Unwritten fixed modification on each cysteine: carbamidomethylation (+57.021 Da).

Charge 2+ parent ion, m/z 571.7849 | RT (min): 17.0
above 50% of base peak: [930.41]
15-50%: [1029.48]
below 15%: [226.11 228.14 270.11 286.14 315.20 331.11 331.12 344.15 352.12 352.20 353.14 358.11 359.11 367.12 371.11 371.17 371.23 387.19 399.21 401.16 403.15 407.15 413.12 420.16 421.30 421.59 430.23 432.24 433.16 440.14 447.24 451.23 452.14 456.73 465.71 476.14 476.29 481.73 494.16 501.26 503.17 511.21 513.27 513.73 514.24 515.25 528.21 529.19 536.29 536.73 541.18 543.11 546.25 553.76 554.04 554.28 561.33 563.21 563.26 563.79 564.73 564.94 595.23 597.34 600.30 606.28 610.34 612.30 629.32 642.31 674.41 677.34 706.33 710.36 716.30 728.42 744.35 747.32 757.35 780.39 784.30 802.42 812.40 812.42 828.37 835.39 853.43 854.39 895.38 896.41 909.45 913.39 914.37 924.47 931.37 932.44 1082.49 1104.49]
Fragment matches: 930.41 y9, 1029.48 y10, 515.25 y10 2+, 315.20 y3, 629.32 y6, 744.35 y7, 465.71 y9 2+, 514.24 b5, 642.31 b6, 828.37 b8, 430.23 y4, 501.26 y5, 612.30 y6-NH3, 913.39 y9-NH3, 286.14 internal VGE
Candidates: {"IVGEDQADPAK": "confident"}
Modified residues: none
Calculated monoisotopic mass: 1141.5615 Da
Error: -5.5 ppm
Cleavages seen: 7 of 10
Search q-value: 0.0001

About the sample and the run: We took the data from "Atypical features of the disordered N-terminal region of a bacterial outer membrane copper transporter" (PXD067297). The biological source of the sample is Caulobacter vibrioides NA1000. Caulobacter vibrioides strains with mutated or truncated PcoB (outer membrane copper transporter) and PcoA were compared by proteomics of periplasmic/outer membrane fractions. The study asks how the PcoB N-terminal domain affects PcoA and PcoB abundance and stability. Conditions of this sample: strain: NA1000; medium: PYE. Proteins were subjected to digestion with trypsin. Data were collected on timsTOF Pro.